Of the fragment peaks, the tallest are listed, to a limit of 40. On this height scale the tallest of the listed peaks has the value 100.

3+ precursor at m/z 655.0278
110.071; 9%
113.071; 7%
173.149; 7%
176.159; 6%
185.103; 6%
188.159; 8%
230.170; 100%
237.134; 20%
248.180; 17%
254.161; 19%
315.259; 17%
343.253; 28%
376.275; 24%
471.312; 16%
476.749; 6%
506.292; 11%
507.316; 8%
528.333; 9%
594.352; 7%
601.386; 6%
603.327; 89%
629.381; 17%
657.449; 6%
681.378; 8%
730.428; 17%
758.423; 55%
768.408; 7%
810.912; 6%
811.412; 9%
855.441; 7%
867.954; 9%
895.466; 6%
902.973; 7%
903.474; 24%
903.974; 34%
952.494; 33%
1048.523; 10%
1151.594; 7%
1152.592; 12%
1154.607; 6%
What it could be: {"(tmt)-LQGTEPRPSSSSMK(tmt)": "near certain, 99%"}
Mods: a TMT 6/10/11-plex tag on the N-terminus and a TMT 6/10/11-plex tag on K14; Chemical formula: C77[13C]8H145N21[15N]2O27S; Calculated mass: 1962.0610 Da; Precursor mass error: +0.3 ppm; Matched intensity: 71%; Cleavages seen: 12 of 13; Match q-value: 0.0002; From protein: Kinesin light chain 4 (Klc4, Q9DBS5); Neutral mass: 1962.062 Da
Peak assignments: tag ion at 230.170 | y9^2 at 603.327 | b5 at 758.423 | y7 at 952.494 | b1 at 343.253 | y1 at 376.275 | y2^2 at 254.161 | a5 at 730.428 | a1 at 315.259 | b4 at 629.381 | b2 at 471.312 | b7^2 at 506.292 | b3 at 528.333 | y13^2 M+1 at 811.412 | y4 at 681.378 | y2 at 507.316 | y6 at 855.441 | y5 at 768.408 | y3 at 594.352 | a4 at 601.386 | y7^2 at 476.749 | y13^2 at 810.912

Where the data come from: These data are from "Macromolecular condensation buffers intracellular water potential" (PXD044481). Sampled organism(s): Mus musculus. The sample: material: primary lung fibroblasts; tmt channels: control, hypoosmotic, hyperosmotic, low temperature, high temperature (duplicates) mixed in one run. Peptides were produced with trypsin as the protease. The spectra come from Q Exactive, and fragmentation was by HCD.